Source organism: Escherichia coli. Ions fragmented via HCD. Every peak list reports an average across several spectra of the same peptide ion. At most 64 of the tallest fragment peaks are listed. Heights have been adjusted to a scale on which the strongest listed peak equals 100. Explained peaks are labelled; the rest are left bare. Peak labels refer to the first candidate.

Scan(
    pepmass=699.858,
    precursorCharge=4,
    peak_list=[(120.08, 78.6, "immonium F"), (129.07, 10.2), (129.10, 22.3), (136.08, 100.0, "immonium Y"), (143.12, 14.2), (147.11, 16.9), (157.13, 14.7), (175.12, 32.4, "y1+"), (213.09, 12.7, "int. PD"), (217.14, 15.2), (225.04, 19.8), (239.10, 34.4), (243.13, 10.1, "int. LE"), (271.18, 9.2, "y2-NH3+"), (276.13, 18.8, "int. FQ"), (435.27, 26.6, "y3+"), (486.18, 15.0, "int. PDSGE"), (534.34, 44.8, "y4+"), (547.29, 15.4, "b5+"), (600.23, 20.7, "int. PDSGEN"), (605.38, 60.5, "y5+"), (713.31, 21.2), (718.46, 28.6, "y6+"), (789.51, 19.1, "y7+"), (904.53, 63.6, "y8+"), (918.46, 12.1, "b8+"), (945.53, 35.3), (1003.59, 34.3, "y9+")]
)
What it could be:
1. TAFQVLEEYPDSGENIVDALAVFLR (probable, 90%)
Elemental formula: C127H194N30O41 | Matched intensity: 75%